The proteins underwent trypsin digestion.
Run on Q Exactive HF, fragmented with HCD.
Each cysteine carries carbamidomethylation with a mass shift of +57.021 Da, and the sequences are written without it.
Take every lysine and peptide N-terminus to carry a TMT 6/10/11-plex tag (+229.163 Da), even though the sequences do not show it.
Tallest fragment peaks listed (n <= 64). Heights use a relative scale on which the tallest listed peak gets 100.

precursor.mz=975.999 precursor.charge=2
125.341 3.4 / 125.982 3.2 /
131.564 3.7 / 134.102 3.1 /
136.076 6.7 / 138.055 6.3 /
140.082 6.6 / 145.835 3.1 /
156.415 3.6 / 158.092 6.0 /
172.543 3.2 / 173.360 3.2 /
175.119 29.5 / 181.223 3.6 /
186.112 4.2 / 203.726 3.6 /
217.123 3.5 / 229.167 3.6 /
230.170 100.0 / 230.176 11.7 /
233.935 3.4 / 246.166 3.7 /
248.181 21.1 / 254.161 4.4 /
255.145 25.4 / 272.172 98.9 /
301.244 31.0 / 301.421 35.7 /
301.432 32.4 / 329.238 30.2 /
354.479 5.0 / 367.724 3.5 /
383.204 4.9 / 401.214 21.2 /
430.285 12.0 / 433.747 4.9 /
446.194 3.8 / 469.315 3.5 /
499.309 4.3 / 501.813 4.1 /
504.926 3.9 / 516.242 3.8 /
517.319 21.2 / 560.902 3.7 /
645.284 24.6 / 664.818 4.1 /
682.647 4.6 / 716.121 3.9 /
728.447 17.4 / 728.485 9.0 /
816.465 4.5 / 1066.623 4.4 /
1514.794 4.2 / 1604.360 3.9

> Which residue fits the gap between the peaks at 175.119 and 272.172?
A difference of 97.053 is observed; it matches proline (P), residue mass 97.053.

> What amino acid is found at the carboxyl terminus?
Arginine, R.

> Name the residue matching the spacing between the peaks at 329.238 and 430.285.
Observed 101.047, residue mass 101.048, matched to threonine (T).

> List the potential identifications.
VTSPTTYVLDEDEPR
Reliability: secure

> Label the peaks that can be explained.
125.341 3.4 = ? / 125.982 3.2 = ? /
131.564 3.7 = ? / 134.102 3.1 = ? /
136.076 6.7 = immonium Y / 138.055 6.3 = ? /
140.082 6.6 = ? / 145.835 3.1 = ? /
156.415 3.6 = ? / 158.092 6.0 = y1-17 /
172.543 3.2 = ? / 173.360 3.2 = ? /
175.119 29.5 = y1 / 181.223 3.6 = ? /
186.112 4.2 = ? / 203.726 3.6 = ? /
217.123 3.5 = ? / 229.167 3.6 = ? /
230.170 100.0 = tag ion / 230.176 11.7 = ? /
233.935 3.4 = ? / 246.166 3.7 = ? /
248.181 21.1 = ? / 254.161 4.4 = y2-18 /
255.145 25.4 = y2-17 / 272.172 98.9 = y2 /
301.244 31.0 = a1 / 301.421 35.7 = ? /
301.432 32.4 = ? / 329.238 30.2 = b1 /
354.479 5.0 = ? / 367.724 3.5 = ? /
383.204 4.9 = y3-18 / 401.214 21.2 = y3 /
430.285 12.0 = b2 / 433.747 4.9 = ? /
446.194 3.8 = ? / 469.315 3.5 = ? /
499.309 4.3 = b3-18 / 501.813 4.1 = ? /
504.926 3.9 = ? / 516.242 3.8 = y4 /
517.319 21.2 = b3 / 560.902 3.7 = ? /
645.284 24.6 = y5 / 664.818 4.1 = ? /
682.647 4.6 = ? / 716.121 3.9 = ? /
728.447 17.4 = ? / 728.485 9.0 = ? /
816.465 4.5 = b6 / 1066.623 4.4 = ? /
1514.794 4.2 = ? / 1604.360 3.9 = ?

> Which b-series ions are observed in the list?
b1, b2, b3 and b6.

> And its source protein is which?
Cytosolic carboxypeptidase 1 (Agtpbp1, Q641K1), residues 1158 to 1172.

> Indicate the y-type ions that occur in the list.
y1, y2, y3, y4 and y5.

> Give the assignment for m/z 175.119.
Ion y1 is the peak at m/z 175.119: the last residue (R), charge 1+.